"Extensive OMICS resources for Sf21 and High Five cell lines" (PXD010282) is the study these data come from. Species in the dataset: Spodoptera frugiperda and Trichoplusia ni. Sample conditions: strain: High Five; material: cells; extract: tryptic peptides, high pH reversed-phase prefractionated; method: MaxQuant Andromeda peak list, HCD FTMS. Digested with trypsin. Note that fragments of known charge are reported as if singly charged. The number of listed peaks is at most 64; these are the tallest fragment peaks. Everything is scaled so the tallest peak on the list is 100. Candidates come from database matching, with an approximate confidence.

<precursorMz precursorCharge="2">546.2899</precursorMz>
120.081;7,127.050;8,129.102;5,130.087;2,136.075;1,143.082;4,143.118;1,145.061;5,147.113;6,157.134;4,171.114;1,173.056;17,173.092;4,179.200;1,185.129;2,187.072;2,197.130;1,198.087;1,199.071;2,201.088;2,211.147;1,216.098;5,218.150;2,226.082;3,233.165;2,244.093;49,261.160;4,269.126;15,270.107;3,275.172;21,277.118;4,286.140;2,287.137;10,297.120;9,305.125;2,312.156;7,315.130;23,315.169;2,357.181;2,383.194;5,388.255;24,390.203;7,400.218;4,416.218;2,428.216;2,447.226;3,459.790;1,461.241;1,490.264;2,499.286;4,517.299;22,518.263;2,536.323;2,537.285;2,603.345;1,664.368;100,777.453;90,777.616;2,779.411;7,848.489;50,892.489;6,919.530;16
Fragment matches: y6 664.368 | y7 777.453 | y8 848.489 | b3 244.093 | y4 388.255 | b4 315.130 | y5 517.299 | y3 275.172 | b2 173.056 | y9 919.530 | a4 287.137 | b4-H2O 297.120 | imm F 120.081 | int. LFE 390.203 | y1 147.113 | a2 145.061 | y1-H2O 129.102 | a3 216.098 | int. LF 261.160 | int. FE 277.118 | int. AL-CO 157.134 | a5 400.218 | y5-H2O 499.286 | int. AA 143.082 | b3-H2O 226.082 | int. FELG 447.226 | int. LF-CO 233.165 | b5 428.216 | int. AL 185.129 | y2 218.150 | int. DA 187.072 | precursor-H2O 2+ 537.285 | y1-NH3 130.087 | int. LG 171.114 | int. ALFE 461.241 | int. LG-CO 143.118
Proposed sequence: GDAALFELGAK, high
Elemental formula: C49H78N12O16
Error: -0.6 ppm
Intensity explained: 86%
Bonds covered: 9 of 10
Protein's organism: Trichoplusia ni
Measured neutral mass: 1090.565 Da